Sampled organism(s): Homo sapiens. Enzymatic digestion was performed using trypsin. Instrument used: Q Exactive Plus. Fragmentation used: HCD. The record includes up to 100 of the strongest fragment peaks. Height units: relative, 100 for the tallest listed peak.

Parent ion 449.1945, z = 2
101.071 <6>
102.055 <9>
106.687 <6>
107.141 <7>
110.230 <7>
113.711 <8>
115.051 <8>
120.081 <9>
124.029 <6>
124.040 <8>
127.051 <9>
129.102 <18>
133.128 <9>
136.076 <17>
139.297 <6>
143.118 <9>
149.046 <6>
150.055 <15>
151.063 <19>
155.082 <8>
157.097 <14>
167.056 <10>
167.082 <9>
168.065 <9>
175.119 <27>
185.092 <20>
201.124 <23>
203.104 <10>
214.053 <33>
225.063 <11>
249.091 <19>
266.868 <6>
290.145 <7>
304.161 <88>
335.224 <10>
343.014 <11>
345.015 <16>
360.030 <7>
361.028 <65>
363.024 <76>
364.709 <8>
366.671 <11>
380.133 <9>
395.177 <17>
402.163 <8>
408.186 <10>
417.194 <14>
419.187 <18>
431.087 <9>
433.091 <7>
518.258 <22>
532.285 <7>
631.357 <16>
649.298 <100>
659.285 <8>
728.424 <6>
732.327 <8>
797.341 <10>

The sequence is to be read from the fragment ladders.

Neutral mass 896.374 Da (precursor m/z 449.1945, 2+).

Series: y; read from: C-terminus; start: water plus a proton (19.018):
y1 175.119: +156.101 = R
y2 304.161: +129.042 = E
y3 419.187: +115.026 = D
y4 518.258: +99.071 = V
y5 649.298: +131.040 = M
MH+ exceeds the last y ion by 248.08, corresponding to perhaps M(+15.99) + T (order unknown)

Here is the b series, read from the N-terminus and starting from a proton (1.007):
b2 249.091: +248.084 = perhaps M(+15.99) + T (order unknown)
b3 380.133: +131.042 = M

That gives <gap 248.084>MVDER; these steps do not settle the rest.

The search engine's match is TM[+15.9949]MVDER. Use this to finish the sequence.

248.084 = TM[+15.9949] (calculated 248.083)
Total: 896.373 Da calculated, 896.374 Da from the precursor.

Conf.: 0.99
Peak labels: Imm-E = 102.055, y_1 = 175.119, b_2-CH4SO = 185.092, b_2 = 249.091, y_2 = 304.161, b_3 = 380.133, y_3-NH3 = 402.163, p-CH4SO++ = 417.194, y_3 = 419.187, y_4 = 518.258, y_5 = 649.298